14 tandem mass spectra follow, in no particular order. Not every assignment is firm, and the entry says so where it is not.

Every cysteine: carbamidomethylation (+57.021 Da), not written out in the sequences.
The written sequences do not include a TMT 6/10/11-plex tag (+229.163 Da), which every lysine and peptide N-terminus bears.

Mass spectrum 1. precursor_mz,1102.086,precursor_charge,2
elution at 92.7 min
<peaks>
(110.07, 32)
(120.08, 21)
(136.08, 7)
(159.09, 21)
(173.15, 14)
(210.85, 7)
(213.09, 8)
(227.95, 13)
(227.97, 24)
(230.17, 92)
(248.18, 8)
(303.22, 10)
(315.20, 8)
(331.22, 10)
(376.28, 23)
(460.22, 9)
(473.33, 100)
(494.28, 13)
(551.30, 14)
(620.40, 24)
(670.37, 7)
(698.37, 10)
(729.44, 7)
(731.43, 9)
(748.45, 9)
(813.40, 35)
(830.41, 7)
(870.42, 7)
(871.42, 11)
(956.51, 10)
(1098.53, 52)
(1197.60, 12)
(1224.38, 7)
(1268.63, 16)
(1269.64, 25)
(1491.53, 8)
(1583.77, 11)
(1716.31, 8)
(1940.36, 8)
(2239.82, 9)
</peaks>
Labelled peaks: 376.28 y1, 473.33 y2, 620.40 y3, 748.45 y4, 331.22 b1, 494.28 b2, 551.30 b3, 698.37 b4, 813.40 b5, 870.42 b6, 1098.53 b8, 1197.60 b9, 1268.63 b10, 731.43 y4-17, 303.22 a1, 670.37 a4, 120.08 Imm-F, 136.08 Imm-Y, 159.09 Imm-W, 230.17 tag ion, 871.42 b6 13C, 1269.64 b10 13C
Peptide candidates:
#1 TYGFDGLDVAWQFPK via the M+1 peak - probable
Elemental formula: C100[13C]8H154N20[15N]2O27
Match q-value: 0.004
Organism: Drosophila melanogaster

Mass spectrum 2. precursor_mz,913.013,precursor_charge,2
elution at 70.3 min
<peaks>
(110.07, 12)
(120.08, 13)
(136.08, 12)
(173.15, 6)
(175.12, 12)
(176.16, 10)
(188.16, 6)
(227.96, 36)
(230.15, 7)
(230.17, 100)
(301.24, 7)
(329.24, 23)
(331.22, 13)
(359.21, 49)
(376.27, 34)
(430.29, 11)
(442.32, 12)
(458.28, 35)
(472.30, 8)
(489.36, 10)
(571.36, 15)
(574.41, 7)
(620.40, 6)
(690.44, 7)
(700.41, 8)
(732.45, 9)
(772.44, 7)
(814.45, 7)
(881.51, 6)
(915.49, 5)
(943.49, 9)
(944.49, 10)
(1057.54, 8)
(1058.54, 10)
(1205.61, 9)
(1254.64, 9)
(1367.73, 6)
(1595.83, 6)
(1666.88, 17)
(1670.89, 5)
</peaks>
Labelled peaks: 376.27 y1, 489.36 y2, 620.40 y3, 881.51 y5, 359.21 b1, 458.28 b2, 571.36 b3, 700.41 b4, 814.45 b5, 943.49 b6, 1057.54 b7, 331.22 a1, 430.29 a2, 120.08 Imm-F, 230.17 tag ion, 944.49 b6 13C, 1058.54 b7 13C
Peptide candidates:
#1 EVIENENFMLK via the M+1 peak - probable
Elemental formula: C76[13C]8H136N16[15N]2O24S
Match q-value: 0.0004

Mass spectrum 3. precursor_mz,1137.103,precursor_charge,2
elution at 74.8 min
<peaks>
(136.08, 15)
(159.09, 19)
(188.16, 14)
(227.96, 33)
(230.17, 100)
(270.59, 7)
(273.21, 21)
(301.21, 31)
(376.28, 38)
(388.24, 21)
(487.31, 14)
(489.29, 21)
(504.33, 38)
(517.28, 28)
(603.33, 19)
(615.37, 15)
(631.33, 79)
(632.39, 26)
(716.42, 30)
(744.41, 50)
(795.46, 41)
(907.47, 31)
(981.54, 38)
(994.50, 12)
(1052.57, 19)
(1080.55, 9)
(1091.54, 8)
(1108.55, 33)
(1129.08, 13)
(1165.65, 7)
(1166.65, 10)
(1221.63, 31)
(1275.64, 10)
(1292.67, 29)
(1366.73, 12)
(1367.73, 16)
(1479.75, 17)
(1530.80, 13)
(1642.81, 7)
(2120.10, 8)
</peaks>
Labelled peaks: 376.28 y1, 504.33 y2, 632.39 y3, 795.46 y4, 981.54 y5, 1052.57 y6, 1165.65 y7, 1366.73 y9, 301.21 b1, 388.24 b2, 517.28 b3, 631.33 b4, 744.41 b5, 907.47 b6, 994.50 b7, 1108.55 b8, 1221.63 b9, 1292.67 b10, 487.31 y2-17, 615.37 y3-17, 1275.64 b10-17, 273.21 a1, 489.29 a3, 603.33 a4, 716.42 a5, 1080.55 a8, 136.08 Imm-Y, 159.09 Imm-W, 230.17 tag ion, 1166.65 y7 13C, 1367.73 y9 13C
Peptide candidates:
#1 ASENIYSNLAWYQQK - favoured

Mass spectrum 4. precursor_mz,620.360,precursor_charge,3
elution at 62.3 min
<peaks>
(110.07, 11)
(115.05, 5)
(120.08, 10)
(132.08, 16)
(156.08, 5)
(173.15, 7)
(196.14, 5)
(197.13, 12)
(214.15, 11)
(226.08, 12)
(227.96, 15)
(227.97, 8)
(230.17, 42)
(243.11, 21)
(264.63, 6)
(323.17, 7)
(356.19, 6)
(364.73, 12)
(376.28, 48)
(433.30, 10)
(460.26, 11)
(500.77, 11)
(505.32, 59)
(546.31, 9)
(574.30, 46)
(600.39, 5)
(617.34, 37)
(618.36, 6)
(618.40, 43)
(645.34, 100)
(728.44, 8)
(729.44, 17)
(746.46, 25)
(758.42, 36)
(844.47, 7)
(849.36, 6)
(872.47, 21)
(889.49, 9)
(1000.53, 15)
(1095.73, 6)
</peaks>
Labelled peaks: 376.28 y1, 505.32 y2, 618.40 y3, 746.46 y4, 460.26 b2, 574.30 b3, 645.34 b4, 758.42 b5, 872.47 b6, 1000.53 b7, 600.39 y3-18, 728.44 y4-18, 729.44 y4-17, 364.73 y4-18(2+), 546.31 a3, 617.34 a4, 844.47 a6, 243.11 internal NQ, 356.19 internal INQ, 230.17 tag ion
Peptide candidates:
#1 TENAINQIQLEK - secure
Elemental formula: C75[13C]8H141N19[15N]2O26
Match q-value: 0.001
Organism: Drosophila melanogaster

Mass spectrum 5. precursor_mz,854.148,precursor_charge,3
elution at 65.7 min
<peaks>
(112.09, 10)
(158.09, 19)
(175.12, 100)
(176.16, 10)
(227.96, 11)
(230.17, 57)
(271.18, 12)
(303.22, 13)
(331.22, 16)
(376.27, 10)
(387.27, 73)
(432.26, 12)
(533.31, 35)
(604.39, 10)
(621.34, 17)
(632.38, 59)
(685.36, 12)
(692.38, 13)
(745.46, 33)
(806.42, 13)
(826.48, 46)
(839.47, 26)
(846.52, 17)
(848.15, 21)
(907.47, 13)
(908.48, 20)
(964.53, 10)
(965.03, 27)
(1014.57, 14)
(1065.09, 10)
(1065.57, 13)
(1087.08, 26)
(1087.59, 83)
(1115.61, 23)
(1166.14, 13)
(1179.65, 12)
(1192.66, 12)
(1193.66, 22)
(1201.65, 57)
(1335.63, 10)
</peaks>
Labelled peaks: 175.12 y1, 387.27 y3, 826.48 y7, 964.53 y17(2+), 331.22 b1, 432.26 b2, 533.31 b3, 632.38 b4, 745.46 b5, 846.52 b6, 1087.08 b18(2+), 158.09 y1-17, 271.18 y2-17, 303.22 a1, 604.39 a4, 848.15 parent-17(3+), 112.09 Imm-R-17, 230.17 tag ion, 965.03 y17(2+) 13C, 1087.59 b18(2+) 13C
Peptide candidates:
#1 TTTVITSQSTTNLRPNLDVLR via the M+1 peak - uncertain
#2 TTTVITSQSTTN[+0.9840]LRPNLDVLR - outside chance
#3 TTTVITSQ[+0.9840]STTNLRPNLDVLR - outside chance

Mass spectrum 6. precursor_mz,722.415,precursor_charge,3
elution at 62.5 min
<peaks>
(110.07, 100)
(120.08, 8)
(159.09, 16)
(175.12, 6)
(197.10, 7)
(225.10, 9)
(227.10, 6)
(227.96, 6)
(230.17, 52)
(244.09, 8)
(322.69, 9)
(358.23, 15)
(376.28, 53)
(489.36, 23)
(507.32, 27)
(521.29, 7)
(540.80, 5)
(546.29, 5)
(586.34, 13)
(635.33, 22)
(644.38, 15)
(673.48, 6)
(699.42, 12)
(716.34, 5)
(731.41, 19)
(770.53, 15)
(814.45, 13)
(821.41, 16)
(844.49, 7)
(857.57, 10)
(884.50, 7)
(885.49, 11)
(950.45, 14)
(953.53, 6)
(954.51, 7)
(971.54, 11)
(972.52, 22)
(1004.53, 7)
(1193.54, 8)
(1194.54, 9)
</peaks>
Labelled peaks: 376.28 y1, 489.36 y2, 673.48 y4, 770.53 y5, 857.57 y6, 586.34 b3, 699.42 b4, 814.45 b5, 885.49 b6, 972.52 b7, 954.51 b7-18, 546.29 b8-18(2+), 197.10 internal SH-28, 225.10 internal SH, 110.07 Imm-H, 230.17 tag ion
Peptide candidates:
#1 DQLIN[+0.9840]ASHAQSPAILK - probable
Elemental formula: C90[13C]8H163N23[15N]2O29
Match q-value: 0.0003
Organism: Drosophila melanogaster

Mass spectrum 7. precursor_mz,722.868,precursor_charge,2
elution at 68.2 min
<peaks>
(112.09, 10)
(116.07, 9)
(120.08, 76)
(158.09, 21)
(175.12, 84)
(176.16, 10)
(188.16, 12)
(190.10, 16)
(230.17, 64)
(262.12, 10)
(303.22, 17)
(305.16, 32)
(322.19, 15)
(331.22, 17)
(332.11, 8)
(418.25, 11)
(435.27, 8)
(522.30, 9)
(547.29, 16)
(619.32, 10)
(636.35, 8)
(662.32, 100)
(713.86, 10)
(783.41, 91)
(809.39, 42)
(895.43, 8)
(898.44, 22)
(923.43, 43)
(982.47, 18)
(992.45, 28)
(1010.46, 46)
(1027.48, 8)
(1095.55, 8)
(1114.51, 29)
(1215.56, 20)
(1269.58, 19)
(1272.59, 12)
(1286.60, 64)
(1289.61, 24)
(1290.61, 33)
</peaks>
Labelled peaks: 175.12 y1, 322.19 y2, 435.27 y3, 522.30 y4, 636.35 y5, 783.41 y6, 898.44 y7, 1027.48 y8, 1114.51 y9, 331.22 b1, 418.25 b2, 547.29 b3, 662.32 b4, 809.39 b5, 923.43 b6, 1010.46 b7, 158.09 y1-17, 305.16 y2-17, 619.32 y5-17, 992.45 b7-18, 303.22 a1, 895.43 a6, 982.47 a7, 713.86 parent-18(2+), 262.12 internal FN, 332.11 internal SED, 112.09 Imm-R-17, 120.08 Imm-F, 230.17 tag ion
Peptide candidates:
#1 TSEDFNSIFR - secure
Elemental formula: C61[13C]4H98N15[15N]O21
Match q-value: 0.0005

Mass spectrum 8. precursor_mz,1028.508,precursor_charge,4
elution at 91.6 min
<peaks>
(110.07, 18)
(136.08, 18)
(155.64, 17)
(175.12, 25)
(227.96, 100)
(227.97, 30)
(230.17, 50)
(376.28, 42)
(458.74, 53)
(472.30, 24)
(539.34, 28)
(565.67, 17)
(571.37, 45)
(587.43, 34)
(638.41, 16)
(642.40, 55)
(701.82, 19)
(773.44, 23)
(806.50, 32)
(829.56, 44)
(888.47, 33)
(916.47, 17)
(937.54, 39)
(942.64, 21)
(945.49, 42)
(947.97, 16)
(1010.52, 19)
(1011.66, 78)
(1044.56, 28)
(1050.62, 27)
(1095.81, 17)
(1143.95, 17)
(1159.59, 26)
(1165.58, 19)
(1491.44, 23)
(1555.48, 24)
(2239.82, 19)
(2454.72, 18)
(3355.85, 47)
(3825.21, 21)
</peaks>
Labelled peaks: 376.28 y1, 539.34 y2, 806.50 y5, 937.54 y6, 1050.62 y7, 472.30 b2, 571.37 b3, 642.40 b4, 773.44 b5, 888.47 b6, 945.49 b7, 1044.56 b8, 1159.59 b9, 110.07 Imm-H, 136.08 Imm-Y, 230.17 tag ion
Peptide candidates:
#1 ELVAMDGVDNSEITLIDSN[+0.9840]GCPTDHFIMGPIYK - favoured
#2 ELVAMDGVDN[+0.9840]SEITLIDSNGCPTDHFIMGPIYK - outside chance
Organism: Drosophila melanogaster

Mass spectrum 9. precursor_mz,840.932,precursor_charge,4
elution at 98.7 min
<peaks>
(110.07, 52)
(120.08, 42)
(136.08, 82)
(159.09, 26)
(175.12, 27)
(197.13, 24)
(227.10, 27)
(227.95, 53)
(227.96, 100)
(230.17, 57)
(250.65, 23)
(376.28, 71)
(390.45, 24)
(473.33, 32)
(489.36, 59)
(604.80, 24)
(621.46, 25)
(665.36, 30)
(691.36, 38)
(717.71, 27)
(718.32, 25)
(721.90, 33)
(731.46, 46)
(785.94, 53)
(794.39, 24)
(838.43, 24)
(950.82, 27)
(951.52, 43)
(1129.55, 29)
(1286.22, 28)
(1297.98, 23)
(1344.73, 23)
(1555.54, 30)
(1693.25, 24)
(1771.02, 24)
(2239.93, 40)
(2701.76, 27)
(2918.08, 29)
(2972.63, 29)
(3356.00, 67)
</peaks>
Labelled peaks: 376.28 y1, 489.36 y2, 731.46 y4, 691.36 b5, 838.43 b6, 951.52 b7, 665.36 b10(2+), 721.90 b11(2+), 785.94 b12(2+), 1129.55 b18(2+), 110.07 Imm-H, 120.08 Imm-F, 230.17 tag ion
Peptide candidates:
#1 GAFADFIIQHLQEGNEEEEELNQIK via the M+1 peak - favoured
#2 GAFADFIIQHLQEGN[+0.9840]EEEEELNQIK - outside chance
Organism: Drosophila melanogaster

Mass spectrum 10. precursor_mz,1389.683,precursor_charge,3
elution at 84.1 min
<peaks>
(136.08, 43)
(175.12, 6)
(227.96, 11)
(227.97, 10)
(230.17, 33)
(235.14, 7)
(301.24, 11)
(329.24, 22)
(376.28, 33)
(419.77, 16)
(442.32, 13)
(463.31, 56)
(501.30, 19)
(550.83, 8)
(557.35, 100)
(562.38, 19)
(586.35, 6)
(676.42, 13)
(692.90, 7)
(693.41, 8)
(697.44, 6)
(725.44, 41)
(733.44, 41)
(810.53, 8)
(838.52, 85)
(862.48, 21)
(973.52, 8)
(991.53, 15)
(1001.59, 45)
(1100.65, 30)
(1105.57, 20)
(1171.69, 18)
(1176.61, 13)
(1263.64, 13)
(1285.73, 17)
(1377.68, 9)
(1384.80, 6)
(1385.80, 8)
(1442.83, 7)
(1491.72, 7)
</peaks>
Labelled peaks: 376.28 y1, 463.31 y2, 562.38 y3, 676.42 y4, 733.44 y5, 862.48 y6, 991.53 y7, 1105.57 y8, 1176.61 y9, 1263.64 y10, 1377.68 y11, 1491.72 y12, 329.24 b1, 442.32 b2, 557.35 b3, 725.44 b5, 838.52 b6, 1001.59 b7, 1100.65 b8, 1171.69 b9, 1285.73 b10, 1384.80 b11, 973.52 y7-18, 301.24 a1, 697.44 a5, 810.53 a6, 136.08 Imm-Y, 230.17 tag ion, 1385.80 b11 13C
Peptide candidates:
#1 VIDPALYVANVGASVGDTCNNSDLNNSANEEGNVSK via the M+1 peak - probable
#2 VIDPALYVANVGASVGDTCN[+0.9840]NSDLNNSANEEGNVSK - outside chance
#3 VIDPALYVANVGASVGDTCNN[+0.9840]SDLNNSANEEGNVSK - outside chance
Elemental formula: C168[13C]8H283N47[15N]2O65S
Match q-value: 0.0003
Organism: Drosophila melanogaster

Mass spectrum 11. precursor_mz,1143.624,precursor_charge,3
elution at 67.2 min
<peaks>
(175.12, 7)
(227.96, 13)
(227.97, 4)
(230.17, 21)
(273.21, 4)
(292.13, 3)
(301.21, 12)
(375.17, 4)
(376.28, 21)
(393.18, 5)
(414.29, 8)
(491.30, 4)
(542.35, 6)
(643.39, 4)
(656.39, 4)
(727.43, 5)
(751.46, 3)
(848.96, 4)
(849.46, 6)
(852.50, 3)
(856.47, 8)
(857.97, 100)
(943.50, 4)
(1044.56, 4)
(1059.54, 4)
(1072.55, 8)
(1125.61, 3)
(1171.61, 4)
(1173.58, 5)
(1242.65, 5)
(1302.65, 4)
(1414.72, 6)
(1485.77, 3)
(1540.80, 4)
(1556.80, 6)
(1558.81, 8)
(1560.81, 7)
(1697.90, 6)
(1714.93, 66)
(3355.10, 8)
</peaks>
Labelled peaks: no assignments
Peptide candidates: not identified

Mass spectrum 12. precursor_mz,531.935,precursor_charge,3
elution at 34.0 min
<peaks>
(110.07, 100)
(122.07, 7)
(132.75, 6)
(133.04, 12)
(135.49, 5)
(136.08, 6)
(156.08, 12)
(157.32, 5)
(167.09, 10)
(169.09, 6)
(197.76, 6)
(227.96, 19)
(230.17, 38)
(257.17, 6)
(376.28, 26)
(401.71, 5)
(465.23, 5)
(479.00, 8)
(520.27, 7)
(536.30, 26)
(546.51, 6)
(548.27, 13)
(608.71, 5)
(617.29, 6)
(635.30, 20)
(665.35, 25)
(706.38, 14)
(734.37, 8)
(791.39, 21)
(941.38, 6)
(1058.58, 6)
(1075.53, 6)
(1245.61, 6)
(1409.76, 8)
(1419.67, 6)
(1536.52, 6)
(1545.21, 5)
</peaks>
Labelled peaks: 376.28 y1, 536.30 y2, 665.35 y3, 401.71 y4(2+), 548.27 b3, 635.30 b4, 734.37 b5, 791.39 b6, 617.29 b4-18, 520.27 a3, 706.38 a5, 110.07 Imm-H, 133.04 Imm-C(cam), 230.17 tag ion
Peptide candidates:
#1 SACSVGHECK via the M+1 peak - secure
Elemental formula: C59[13C]8H111N17[15N]2O21S2
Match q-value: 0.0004
Organism: Drosophila melanogaster

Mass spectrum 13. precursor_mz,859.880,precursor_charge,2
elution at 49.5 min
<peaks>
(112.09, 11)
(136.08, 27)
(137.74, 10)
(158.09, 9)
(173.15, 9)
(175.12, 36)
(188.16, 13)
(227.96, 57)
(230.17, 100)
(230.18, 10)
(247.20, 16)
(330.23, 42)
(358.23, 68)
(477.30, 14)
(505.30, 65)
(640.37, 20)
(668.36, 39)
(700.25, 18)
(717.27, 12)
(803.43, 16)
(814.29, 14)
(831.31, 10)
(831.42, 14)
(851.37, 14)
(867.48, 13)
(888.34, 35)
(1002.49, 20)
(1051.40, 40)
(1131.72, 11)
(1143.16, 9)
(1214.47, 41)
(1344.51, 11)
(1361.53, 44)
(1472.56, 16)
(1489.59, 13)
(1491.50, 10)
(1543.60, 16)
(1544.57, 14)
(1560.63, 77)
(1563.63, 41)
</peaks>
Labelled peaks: 175.12 y1, 717.27 y7, 831.31 y8, 888.34 y9, 1051.40 y10, 1214.47 y11, 1361.53 y12, 358.23 b1, 505.30 b2, 668.36 b3, 831.42 b4, 1002.49 b6, 158.09 y1-17, 700.25 y7-17, 814.29 y8-17, 1344.51 y12-17, 330.23 a1, 477.30 a2, 640.37 a3, 803.43 a4, 851.37 parent-17(2+), 112.09 Imm-R-17, 136.08 Imm-Y, 230.17 tag ion
Peptide candidates:
#1 QFYYGNCGGN[-17.0265]GNR - outside chance
#2 QFYYGNCGGNGN[-17.0265]R - outside chance

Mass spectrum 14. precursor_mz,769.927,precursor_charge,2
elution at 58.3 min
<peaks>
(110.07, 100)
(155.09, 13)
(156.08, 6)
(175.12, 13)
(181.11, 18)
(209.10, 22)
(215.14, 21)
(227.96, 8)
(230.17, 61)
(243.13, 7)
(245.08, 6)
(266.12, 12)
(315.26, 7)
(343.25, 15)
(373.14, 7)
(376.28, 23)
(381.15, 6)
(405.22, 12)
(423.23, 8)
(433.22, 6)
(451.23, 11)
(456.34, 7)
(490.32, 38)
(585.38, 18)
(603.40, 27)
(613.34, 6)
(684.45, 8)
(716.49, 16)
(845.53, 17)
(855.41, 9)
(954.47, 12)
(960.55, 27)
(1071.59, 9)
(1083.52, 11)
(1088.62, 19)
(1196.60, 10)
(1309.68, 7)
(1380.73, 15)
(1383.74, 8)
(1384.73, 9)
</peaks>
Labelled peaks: 175.12 y1, 855.41 y10, 954.47 y11, 1083.52 y12, 1196.60 y13, 343.25 b1, 456.34 b2, 585.38 b3, 684.45 b4, 315.26 a1, 230.17 tag ion
Peptide candidates:
#1 LIEVGNN[-17.0265]GVAAGGR - outside chance
#2 LIEVGN[-17.0265]NGVAAGGR - outside chance

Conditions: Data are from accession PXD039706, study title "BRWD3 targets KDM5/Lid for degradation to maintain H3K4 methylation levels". Source organism: Drosophila melanogaster. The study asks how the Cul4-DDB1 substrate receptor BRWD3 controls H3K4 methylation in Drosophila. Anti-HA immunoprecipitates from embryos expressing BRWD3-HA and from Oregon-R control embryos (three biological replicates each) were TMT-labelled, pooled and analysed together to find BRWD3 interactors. The sample: material: embryos; time: 18-24 h after egg laying; extract: anti-HA immunoprecipitation; mixed conditions: BRWD3-HA IP and Oregon-R control IP, 3 replicates each. Peptides were produced with trypsin as the protease. Spectra were acquired by HCD fragmentation; the instrument was Orbitrap Fusion.